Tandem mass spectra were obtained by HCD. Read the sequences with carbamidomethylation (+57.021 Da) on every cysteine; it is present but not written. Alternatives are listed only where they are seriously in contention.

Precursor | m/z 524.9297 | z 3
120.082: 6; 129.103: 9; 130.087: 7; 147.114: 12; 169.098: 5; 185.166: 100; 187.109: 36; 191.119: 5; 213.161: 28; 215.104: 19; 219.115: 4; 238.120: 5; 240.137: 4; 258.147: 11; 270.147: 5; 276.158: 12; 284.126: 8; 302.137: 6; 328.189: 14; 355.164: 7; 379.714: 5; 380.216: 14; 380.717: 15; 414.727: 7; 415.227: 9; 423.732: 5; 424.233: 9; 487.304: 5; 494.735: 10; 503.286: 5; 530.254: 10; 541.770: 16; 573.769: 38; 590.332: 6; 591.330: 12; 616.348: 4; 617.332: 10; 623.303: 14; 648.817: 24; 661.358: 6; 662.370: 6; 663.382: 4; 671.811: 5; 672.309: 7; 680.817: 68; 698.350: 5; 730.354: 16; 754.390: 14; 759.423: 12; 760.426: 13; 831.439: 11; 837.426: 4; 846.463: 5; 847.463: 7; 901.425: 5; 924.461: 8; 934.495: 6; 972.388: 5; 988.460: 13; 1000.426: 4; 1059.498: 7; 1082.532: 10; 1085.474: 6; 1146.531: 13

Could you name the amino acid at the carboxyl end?
Residue: lysine (K).

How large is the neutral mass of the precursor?
1571.767 Da, which is the difference m/z − 1.00728 multiplied by 3.

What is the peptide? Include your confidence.
LVDVSASM[Oxidation]HNNIEK
Confidence: 0.99
Runners-up: nothing close

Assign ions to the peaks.
129.103 -> y1-H2O, 130.087 -> y1-NH3, 147.114 -> y1, 169.098 -> VS-H2O internal, 185.166 -> a2, 187.109 -> VS internal, 213.161 -> b2, 215.104 -> VD internal, 258.147 -> y2-H2O, 276.158 -> y2, 284.126 -> DVS-H2O internal, 302.137 -> DVS internal, 328.189 -> b3, 494.735 -> y8²⁺, 503.286 -> y4, 530.254 -> y9²⁺, 541.770 -> y10-CH4SO²⁺, 573.769 -> y10²⁺, 617.332 -> y5, 623.303 -> y11²⁺, 648.817 -> y12-CH4SO²⁺, 671.811 -> y12-H2O²⁺, 672.309 -> y12-NH3²⁺, 680.817 -> y12²⁺, 698.350 -> y13-CH4SO²⁺, 730.354 -> y13²⁺, 754.390 -> y6, 837.426 -> y7-CH4SO, 901.425 -> y7, 924.461 -> y8-CH4SO, 988.460 -> y8, 1059.498 -> y9, 1082.532 -> y10-CH4SO, 1146.531 -> y10

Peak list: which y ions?
y1, y2, y4, y5, y6, y7, y8, y9, y10, y11, y12 and y13.

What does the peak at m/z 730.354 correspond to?
m/z 730.354 corresponds to y13²⁺, i.e. the last 13 residues (VDVSASMHNNIEK), charge 2+.

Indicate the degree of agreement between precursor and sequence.
Using the theoretical m/z of 524.9277, one obtains an error of +3.8 ppm.